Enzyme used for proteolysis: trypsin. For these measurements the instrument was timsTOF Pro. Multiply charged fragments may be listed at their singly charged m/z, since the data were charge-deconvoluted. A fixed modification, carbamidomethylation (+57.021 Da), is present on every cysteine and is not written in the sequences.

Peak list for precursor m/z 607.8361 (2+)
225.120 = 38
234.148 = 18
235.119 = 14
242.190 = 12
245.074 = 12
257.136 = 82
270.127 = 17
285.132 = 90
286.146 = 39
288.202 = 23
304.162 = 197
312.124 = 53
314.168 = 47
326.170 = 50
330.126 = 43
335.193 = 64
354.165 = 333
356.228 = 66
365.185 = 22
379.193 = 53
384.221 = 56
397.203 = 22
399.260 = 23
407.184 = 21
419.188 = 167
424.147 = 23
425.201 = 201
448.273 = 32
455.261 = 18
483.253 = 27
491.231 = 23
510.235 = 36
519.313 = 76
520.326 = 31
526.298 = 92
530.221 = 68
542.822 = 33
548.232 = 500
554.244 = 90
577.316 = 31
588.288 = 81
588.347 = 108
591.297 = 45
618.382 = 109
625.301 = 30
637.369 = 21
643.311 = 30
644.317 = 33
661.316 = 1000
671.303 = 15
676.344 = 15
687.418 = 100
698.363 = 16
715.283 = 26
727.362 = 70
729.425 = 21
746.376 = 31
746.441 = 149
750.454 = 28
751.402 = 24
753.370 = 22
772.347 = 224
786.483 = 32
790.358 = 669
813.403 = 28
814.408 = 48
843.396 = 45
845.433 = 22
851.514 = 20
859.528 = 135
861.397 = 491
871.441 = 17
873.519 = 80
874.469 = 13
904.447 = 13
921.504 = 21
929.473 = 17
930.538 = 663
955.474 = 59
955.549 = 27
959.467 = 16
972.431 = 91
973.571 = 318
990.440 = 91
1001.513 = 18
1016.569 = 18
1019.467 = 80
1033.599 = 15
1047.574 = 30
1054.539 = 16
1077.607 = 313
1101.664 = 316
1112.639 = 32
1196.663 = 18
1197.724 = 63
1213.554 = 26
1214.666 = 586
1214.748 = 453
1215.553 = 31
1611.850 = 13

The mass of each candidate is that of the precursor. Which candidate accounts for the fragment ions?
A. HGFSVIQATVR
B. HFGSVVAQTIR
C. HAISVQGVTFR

Option: B; peptide: HFGSVVAQTIR. Matched b and y ion counts: 4 for A, 10 for B and 1 for C.

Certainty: 99%
Ions assigned:
  257.136 a(2)+
  285.132 b(2)+
  288.202 y(2)+
  314.168 b(6)++
  588.347 y(5)+
  687.418 y(6)+
  698.363 b(7)+
  786.483 y(7)+
  873.519 y(8)+
  930.538 y(9)+
  1077.607 y(10)+
  1214.666 precursor+